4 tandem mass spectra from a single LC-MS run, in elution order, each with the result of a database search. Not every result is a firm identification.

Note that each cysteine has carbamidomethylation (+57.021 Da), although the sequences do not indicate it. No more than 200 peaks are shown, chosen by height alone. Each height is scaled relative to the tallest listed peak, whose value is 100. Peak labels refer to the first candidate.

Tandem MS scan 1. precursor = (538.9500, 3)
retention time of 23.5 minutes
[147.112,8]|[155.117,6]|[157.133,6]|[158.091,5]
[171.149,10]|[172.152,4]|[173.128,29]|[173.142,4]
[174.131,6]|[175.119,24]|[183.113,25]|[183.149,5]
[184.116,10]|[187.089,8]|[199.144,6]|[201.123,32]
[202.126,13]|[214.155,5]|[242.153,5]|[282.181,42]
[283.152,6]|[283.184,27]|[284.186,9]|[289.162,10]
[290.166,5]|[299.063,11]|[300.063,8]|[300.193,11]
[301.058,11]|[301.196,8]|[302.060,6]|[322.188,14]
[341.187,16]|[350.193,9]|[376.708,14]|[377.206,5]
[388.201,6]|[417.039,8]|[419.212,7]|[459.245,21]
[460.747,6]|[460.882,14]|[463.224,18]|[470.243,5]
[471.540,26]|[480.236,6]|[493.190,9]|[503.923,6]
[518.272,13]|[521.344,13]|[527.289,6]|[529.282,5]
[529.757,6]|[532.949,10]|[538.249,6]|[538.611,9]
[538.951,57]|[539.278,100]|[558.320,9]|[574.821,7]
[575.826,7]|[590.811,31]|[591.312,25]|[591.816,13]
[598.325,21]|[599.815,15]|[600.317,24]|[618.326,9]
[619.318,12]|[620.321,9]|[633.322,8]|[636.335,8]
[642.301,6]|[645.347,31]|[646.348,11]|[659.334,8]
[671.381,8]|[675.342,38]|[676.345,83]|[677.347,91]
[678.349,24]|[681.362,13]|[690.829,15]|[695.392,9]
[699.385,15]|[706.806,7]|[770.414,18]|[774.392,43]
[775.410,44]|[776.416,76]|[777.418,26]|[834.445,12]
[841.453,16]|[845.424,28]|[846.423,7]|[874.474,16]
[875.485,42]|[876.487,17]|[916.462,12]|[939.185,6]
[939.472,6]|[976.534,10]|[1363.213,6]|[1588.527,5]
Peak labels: 175.119 (y1 +R), 322.188 (y2 +F), 459.245 (y3 +H), 558.320 (y4 +V), 645.347 (y5 +S), 774.392 (y6 +E), 845.424 (y7 +A), 916.462 (y8 +A), 527.289 (b5), 598.325 (b6 +A), 699.385 (b7 +T), 350.193 (b7 2+), 770.414 (b8 +A), 841.453 (b9 +A), 158.091 (y1-NH3), 681.362 (b7-H2O), 341.187 (b7-H2O 2+), 376.708 (b8-H2O 2+), 671.381 (a7), 532.949 (precursor-H2O 3+), 538.951 (precursor 3+), 377.206 (b8-H2O 2+ M+1), 646.348 (y5 M+1), 846.423 (y7 M+1)
Call: RPATTATAAESVHFR, probability 99%

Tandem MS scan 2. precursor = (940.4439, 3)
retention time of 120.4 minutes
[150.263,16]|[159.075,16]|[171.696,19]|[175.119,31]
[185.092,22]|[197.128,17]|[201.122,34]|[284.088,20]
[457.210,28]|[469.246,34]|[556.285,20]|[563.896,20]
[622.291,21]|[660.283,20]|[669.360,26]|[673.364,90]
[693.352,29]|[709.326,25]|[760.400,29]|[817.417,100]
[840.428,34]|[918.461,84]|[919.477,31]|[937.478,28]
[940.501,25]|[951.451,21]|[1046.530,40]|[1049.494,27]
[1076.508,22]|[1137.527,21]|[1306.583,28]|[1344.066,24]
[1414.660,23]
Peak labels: 175.119 (y1 +R), 673.364 (y6), 760.400 (y7 +S), 817.417 (y8 +G), 918.461 (y9 +T), 1049.494 (y10 +M), 1306.583 (y12 +EQ), 669.360 (b6), 1414.660 (b13), 159.075 (TG internal), 185.092 (SP internal), 457.210 (PMEV internal)
Call: LPMEVVSVEDGEEVEQMTGSPSVQSR, probability 90%

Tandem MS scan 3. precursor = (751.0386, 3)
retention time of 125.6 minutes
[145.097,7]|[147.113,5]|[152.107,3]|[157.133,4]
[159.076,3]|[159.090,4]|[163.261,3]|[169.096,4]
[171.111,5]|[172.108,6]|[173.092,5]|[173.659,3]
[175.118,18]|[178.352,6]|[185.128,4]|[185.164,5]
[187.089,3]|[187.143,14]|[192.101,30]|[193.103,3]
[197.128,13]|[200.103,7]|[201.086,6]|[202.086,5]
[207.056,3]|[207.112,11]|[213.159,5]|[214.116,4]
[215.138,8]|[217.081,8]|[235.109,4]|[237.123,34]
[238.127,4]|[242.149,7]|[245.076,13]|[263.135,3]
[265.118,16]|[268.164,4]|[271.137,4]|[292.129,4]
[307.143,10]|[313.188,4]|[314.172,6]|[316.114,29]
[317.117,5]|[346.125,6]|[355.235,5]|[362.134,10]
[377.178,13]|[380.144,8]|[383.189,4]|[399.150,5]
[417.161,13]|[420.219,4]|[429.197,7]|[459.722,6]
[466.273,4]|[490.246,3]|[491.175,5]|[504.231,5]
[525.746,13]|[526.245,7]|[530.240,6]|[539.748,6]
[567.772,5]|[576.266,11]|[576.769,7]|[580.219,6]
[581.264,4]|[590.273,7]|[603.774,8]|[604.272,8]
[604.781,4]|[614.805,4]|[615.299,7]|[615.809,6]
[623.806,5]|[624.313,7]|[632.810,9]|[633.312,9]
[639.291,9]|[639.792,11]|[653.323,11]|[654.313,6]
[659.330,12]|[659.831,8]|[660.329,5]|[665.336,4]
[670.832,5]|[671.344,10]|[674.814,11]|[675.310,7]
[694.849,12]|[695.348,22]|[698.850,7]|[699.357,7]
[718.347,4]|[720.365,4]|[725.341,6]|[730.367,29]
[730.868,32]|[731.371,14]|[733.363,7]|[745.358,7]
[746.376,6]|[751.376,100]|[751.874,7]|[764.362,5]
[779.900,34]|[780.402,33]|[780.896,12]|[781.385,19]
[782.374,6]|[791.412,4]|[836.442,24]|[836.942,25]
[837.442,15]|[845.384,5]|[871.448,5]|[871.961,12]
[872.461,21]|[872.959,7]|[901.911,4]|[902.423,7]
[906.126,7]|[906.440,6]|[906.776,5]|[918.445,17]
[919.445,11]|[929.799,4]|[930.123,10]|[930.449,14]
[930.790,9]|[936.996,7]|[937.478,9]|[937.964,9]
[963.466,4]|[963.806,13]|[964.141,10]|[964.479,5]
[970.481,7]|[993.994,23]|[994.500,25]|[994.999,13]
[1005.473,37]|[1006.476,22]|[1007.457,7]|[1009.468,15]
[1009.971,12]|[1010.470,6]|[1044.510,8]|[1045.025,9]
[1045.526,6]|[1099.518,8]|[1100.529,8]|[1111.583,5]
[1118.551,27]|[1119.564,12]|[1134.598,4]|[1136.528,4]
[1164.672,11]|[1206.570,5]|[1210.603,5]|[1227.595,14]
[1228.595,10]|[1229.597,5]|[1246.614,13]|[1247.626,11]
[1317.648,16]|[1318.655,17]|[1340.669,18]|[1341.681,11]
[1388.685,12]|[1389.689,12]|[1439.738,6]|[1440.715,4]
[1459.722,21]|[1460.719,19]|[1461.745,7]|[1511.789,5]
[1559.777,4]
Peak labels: 175.118 (y1 +R), 377.178 (y3 +SD), 653.323 (y5 +YI), 781.385 (y6 +Q), 918.445 (y7 +H), 459.722 (y7 2+), 1118.551 (y9 +LS), 623.806 (y10 2+ +Q), 1317.648 (y11 +A), 659.330 (y11 2+), 1388.685 (y12 +A), 694.849 (y12 2+), 1459.722 (y13 +A), 730.367 (y13 2+), 779.900 (y14 2+ +V), 836.442 (y15 2+ +L), 871.961 (y16 2+ +A), 993.994 (y18 2+ +DE), 1044.510 (y19 2+ +T), 265.118 (b2 +YT), 380.144 (b3 +D), 580.219 (b5 +EA), 1005.473 (b10), 1246.614 (b12 +QL), 937.964 (b17 2+), 764.362 (y6-NH3), 614.805 (y10-H2O 2+), 615.299 (y10-NH3 2+), 362.134 (b3-H2O), 491.175 (b4-H2O), 237.123 (a2), 745.358 (precursor-NH3 3+), 157.133 (AL-CO internal), 171.111 (VA internal), 172.108 (AQ-CO internal), 173.092 (EA-CO internal), 185.128 (AL internal), 185.164 (LV-CO internal), 200.103 (AQ internal), 201.086 (EA internal), 213.159 (LV internal), 214.116 (AAA internal), 217.081 (TD internal), 242.149 (QL internal), 245.076 (DE internal), 271.137 (AAQ internal), 292.129 (QY internal), 313.188 (AQL internal), 314.172 (EAL internal), 316.114 (DEA internal), 346.125 (TDE internal), 355.235 (ALVA internal), 417.161 (TDEA internal), 429.197 (DEAL internal), 238.127 (a2 M+1), 317.117 (DEA internal M+1), 624.313 (y10 2+ M+1), 659.831 (y11 2+ M+1), 660.329 (y11 2+ M+2), 730.868 (y13 2+ M+1), 731.371 (y13 2+ M+2), 780.402 (y14 2+ M+1), 836.942 (y15 2+ M+1), 837.442 (y15 2+ M+2), 872.461 (y16 2+ M+1), 872.959 (y16 2+ M+2), 919.445 (y7 M+1), 994.500 (y18 2+ M+1), 994.999 (y18 2+ M+2), 1006.476 (b10 M+1), 1119.564 (y9 M+1), 1247.626 (b12 M+1), 1318.655 (y11 M+1), 1389.689 (y12 M+1), 1460.719 (y13 M+1)
Call: YTDEALVAAAQLSHQYISDR, probability 99%

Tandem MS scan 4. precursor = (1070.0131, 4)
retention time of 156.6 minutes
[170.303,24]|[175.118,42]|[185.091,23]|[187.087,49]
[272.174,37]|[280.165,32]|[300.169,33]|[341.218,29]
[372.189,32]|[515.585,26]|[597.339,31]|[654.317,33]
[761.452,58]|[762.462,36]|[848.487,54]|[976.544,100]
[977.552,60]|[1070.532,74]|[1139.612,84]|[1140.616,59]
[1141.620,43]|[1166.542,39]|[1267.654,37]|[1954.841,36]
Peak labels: 761.452 (y7), 848.487 (y8 +S), 976.544 (y10 +GA), 1139.612 (y11 +Y), 1267.654 (y12 +Q), 300.169 (b2 +LW), 597.339 (b5 +PSL), 272.174 (a2), 185.091 (PS internal), 372.189 (TAAQ internal), 762.462 (y7 M+1), 977.552 (y10 M+1), 1140.616 (y11 M+1), 1141.620 (y11 M+2)
Call: LWPSLPAVAEYTGTYMYEGSGFM[Oxidation]ATAAQQYGASPFLSGLK, probability 30% / LWPSLPAVAEYTGTYM[Oxidation]YEGSGFMATAAQQYGASPFLSGLK, probability 30%

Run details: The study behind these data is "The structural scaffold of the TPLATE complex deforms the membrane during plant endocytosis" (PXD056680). Sampled organism(s): Arabidopsis thaliana. The proteins underwent trypsin digestion.